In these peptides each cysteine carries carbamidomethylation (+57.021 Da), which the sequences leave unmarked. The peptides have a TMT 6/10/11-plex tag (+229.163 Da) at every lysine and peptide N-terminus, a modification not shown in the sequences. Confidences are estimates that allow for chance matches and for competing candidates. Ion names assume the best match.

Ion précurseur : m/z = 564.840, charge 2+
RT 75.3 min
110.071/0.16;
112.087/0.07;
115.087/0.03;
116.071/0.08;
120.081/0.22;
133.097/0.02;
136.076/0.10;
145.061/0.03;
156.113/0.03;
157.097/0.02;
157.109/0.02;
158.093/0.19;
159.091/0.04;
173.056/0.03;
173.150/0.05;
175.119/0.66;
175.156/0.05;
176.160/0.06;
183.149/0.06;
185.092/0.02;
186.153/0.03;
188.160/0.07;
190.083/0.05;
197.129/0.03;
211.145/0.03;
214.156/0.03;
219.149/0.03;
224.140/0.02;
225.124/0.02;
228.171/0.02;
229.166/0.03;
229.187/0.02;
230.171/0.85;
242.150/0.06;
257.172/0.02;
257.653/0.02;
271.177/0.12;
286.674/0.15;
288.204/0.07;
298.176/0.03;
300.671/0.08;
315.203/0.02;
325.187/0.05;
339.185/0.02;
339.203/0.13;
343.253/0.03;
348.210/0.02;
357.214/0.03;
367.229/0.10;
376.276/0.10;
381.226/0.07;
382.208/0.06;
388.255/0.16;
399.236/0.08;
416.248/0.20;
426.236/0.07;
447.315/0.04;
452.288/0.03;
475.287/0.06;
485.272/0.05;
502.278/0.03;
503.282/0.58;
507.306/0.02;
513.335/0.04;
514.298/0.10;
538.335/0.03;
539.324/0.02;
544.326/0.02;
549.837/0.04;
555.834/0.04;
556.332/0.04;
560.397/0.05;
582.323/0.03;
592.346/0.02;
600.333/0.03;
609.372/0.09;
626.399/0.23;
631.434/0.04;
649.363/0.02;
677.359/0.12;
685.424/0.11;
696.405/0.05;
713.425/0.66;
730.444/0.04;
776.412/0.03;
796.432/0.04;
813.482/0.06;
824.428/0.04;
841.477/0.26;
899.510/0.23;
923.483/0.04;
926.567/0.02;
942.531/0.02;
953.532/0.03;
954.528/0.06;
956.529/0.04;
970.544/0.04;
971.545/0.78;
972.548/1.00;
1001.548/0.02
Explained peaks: 175.119 (y1 +R), 288.204 (y2 +L), 626.399 (y5 +PIQ), 357.214 (y6++ +S), 416.248 (b1 +W), 503.282 (b2 +S), 600.333 (b3 +P), 713.425 (b4 +I), 841.477 (b5 +Q), 157.109 (y1-H2O), 158.093 (y1-NH3), 271.177 (y2-NH3), 399.236 (y3-NH3), 609.372 (y5-NH3), 696.405 (y6-NH3), 348.210 (y6-H2O++), 485.272 (b2-H2O), 582.323 (b3-H2O), 388.255 (a1), 475.287 (a2), 685.424 (a4), 813.482 (a5), 555.834 (parent-H2O++), 556.332 (parent-NH3++), 298.176 (internal-SPI), 339.203 (internal-PIQ), 426.236 (internal-SPIQ), 452.288 (internal-PIQL), 112.087 (R-NH3 immonium), 159.091 (W immonium), 230.171 (tag ion)
Ranking: {"WSPIQLR": "confident"}
Chemical formula: C50[13C]4H86N13[15N]O12
Share of listed intensity explained: 49%
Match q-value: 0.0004
Order not fixed by the main ion series: none

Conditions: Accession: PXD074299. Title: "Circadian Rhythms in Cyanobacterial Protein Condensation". The sample derives from Synechococcus elongatus PCC 7942 = FACHB-805. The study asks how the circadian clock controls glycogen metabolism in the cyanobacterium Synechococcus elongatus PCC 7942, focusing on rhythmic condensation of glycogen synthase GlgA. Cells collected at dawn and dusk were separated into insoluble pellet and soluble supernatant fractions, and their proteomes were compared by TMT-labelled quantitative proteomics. Experimental condition: strain: PCC 7942; time: dusk; extract: insoluble pellet fraction. Cleaved with trypsin. For these measurements the instrument was Orbitrap Fusion Lumos and fragmentation was done by HCD.